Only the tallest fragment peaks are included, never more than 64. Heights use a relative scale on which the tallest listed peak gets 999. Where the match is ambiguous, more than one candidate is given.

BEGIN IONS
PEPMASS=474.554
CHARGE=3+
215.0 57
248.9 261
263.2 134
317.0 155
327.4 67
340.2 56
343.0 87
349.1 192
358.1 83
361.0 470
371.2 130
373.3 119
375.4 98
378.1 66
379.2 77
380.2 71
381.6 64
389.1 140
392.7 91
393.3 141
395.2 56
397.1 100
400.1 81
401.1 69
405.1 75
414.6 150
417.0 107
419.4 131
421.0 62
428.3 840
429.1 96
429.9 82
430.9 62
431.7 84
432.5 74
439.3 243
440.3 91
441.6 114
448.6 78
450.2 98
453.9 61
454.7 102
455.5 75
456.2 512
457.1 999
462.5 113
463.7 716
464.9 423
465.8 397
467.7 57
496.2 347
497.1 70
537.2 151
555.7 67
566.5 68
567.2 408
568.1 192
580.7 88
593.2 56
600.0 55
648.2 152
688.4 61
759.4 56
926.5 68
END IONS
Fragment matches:
| m/z | ion |
|---|---|
| 428.3 | b8²⁺ |
| 463.7 | b9²⁺ |
| 567.2 | y5 |
| 496.2 | y4 |
| 568.1 | y5 iso1 |
| 349.1 | y3 |
| 537.2 | b10²⁺ |
| 419.4 | b8-H2O²⁺ |
| 454.7 | b9-H2O²⁺ |
| 392.7 | b7²⁺ |
| 580.7 | b11²⁺ |
| 497.1 | y4 iso1 |
| 926.5 | b9 |
| 395.2 | b4 |
What it could be:
  DAHAIM[Oxidation]EAAFSSR - firm
PTMs: oxidation on M6; Molecular formula: C59H92N18O21S; Backbone bonds with an ion: 6 of 12; Protein match: Carboxypeptidase Q (KP509_15G019300, A0A8T2T3J2); Observed mass: 1420.640 Da; Order not shown by the fragments: D1-A4, I5-E7, S12-R13

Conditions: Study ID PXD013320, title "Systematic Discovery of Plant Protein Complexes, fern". The sample comes from Ceratopteris richardii. For digestion, trypsin was used. Acquisition was done on Orbitrap Fusion. Fragments were measured at unit resolution, so match them within 0.5 m/z.